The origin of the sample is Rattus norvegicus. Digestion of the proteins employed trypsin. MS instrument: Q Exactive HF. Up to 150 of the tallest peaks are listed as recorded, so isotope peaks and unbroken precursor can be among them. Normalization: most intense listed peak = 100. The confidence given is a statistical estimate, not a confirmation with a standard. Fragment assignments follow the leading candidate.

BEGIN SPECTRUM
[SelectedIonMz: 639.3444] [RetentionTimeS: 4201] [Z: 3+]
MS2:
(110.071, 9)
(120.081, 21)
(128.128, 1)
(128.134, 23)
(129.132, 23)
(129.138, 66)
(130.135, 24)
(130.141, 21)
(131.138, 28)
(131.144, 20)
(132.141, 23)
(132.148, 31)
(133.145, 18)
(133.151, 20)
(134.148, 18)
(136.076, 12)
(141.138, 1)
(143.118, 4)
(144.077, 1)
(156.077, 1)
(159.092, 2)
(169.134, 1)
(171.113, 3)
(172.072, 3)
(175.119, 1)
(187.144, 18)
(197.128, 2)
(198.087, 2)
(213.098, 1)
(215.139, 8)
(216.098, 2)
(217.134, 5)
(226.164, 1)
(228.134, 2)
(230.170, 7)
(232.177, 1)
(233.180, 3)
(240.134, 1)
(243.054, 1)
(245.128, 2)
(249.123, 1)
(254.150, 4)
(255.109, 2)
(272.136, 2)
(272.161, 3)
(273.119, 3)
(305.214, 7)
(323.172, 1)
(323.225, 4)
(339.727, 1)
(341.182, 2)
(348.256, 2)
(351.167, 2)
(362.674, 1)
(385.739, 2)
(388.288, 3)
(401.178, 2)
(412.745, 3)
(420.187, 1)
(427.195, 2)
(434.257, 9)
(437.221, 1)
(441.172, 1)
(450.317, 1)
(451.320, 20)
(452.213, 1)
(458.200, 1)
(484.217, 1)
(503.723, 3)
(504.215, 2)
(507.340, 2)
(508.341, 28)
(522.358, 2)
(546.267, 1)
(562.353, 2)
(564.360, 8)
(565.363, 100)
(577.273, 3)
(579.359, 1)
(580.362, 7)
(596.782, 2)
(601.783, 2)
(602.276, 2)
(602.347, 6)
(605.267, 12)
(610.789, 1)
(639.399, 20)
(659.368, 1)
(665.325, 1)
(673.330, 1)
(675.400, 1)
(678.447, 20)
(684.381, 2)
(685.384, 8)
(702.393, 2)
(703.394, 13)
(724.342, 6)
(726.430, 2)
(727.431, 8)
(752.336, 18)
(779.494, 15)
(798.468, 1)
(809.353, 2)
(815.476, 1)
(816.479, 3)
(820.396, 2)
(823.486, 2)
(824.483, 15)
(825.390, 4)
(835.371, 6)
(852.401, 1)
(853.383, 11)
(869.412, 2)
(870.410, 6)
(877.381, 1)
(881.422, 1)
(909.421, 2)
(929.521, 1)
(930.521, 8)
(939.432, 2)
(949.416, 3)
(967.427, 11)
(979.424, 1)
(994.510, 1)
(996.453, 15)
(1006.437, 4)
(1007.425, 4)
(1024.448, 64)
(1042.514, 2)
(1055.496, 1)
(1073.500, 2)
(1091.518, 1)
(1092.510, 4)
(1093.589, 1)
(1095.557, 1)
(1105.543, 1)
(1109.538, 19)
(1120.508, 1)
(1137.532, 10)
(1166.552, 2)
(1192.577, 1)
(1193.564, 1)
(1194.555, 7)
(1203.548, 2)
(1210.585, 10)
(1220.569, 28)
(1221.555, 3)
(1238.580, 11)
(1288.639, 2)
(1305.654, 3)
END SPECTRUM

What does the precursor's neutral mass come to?
1915.011 Da, found by subtracting 1.00728 from the m/z and multiplying the difference by 3.

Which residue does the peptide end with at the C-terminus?
Lysine (K).

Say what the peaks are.
565.363: y(3)
129.138: tag reporter
1024.448: b(9)
132.148: tag reporter
508.341: y(2)
131.138: tag reporter
1220.569: b(11)-H2O
130.135: tag reporter
129.132: tag reporter
128.134: tag reporter
132.141: tag reporter
130.141: tag reporter
120.081: imm. F
678.447: y(4)
131.144: tag reporter
451.320: y(1)
133.151: tag reporter
1109.538: a(10)
752.336: b(6)
187.144: internal LT-CO
133.145: tag reporter
134.148: tag reporter
779.494: y(5)
996.453: a(9)
605.267: b(5)
853.383: b(7)
1238.580: b(11)
967.427: b(8)
1137.532: b(10)
1210.585: a(11)
215.139: internal LT
305.214: intact tag
724.342: a(6)
835.371: b(7)-H2O
143.118: internal GL-CO
1007.425: b(9)-NH3
1006.437: b(9)-H2O
254.150: internal GLT-H2O
825.390: a(7)
949.416: b(8)-H2O
272.161: internal GLT
171.113: internal GL
1221.555: b(11)-NH3
503.723: b(9)-H2O²⁺
273.119: internal TNG
577.273: a(5)
172.072: internal NG
228.134: internal LGG
197.128: internal LT-H2O
255.109: b(2)-NH3
939.432: a(8)
427.195: b(7)²⁺
504.215: b(9)-NH3²⁺
216.098: internal TN
401.178: b(3)
272.136: b(2)
198.087: internal TN-H2O
610.789: b(11)-H2O²⁺
484.217: b(8)²⁺
249.123: internal FT
420.187: internal FTNG
458.200: b(4)
1120.508: b(10)-NH3
441.172: b(4)-NH3
339.727: y(4)²⁺
128.128: tag reporter
144.077: internal NG-CO
226.164: y(1)²⁺

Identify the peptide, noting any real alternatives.
DREGFFTNGLTLGGK[TMTpro] 99%

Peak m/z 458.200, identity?
The peak at m/z 458.200 belongs to b(4), i.e. the first 4 residues (DREG), charge 1+.

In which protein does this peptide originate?
Profilin-2 (Pfn2, Q9EPC6), residues 55 to 69.